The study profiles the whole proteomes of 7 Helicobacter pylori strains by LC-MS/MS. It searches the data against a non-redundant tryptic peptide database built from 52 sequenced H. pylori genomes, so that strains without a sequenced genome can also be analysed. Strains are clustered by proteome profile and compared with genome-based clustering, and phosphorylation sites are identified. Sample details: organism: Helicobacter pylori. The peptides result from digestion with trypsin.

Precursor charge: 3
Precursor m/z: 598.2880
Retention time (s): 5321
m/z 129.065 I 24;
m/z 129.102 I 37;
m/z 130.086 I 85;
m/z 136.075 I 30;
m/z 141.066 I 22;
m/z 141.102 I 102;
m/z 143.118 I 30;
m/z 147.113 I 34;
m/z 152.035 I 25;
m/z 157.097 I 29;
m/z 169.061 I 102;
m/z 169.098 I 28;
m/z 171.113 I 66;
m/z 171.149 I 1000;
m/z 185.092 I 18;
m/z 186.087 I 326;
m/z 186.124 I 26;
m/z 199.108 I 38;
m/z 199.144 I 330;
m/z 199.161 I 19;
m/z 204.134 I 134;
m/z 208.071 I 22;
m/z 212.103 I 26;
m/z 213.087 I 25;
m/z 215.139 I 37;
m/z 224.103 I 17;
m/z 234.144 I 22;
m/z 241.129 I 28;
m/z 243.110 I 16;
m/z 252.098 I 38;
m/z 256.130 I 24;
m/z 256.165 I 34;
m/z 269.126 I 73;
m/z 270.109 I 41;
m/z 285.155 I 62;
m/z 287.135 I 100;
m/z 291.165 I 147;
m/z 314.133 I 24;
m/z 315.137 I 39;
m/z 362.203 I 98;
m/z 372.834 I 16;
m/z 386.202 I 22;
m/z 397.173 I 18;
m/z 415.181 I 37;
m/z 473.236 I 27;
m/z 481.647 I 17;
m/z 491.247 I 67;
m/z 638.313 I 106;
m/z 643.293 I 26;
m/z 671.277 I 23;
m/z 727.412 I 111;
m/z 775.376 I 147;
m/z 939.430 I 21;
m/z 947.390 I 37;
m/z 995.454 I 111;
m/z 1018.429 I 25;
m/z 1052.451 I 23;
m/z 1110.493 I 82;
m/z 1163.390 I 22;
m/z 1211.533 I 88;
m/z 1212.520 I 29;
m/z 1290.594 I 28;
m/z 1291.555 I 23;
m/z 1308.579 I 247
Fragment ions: internal VG-CO 129.102, imm Y 136.075, internal VG 157.097, internal TP-CO 171.113, a2 171.149, internal GQ 186.087, y1-H2O 186.124, internal TP 199.108, b2 199.144, y1 204.134, b3 256.165, internal GQT-H2O 269.126, internal VGQ 285.155, internal GQT 287.135, y2 291.165, internal PTD 314.133, y3 362.203, internal VGQT 386.202, internal TPTD 415.181, y4-H2O 473.236, y4 491.247, y5 638.313, b12-NH3(2+) 643.293, internal PTDGYH 671.277, y6 775.376, y8 995.454, y9 1110.493, y10 1211.533, y11-NH3 1291.555, y11 1308.579
Call: VVGQTPTDGYHFEASK(+57.02) (less likely, 30%); or VVGQTPTDGYHFE(+57.02)ASK (less likely, 15%)
Positional isomers that this scan does not fully resolve.
Observed mass: 1791.842 Da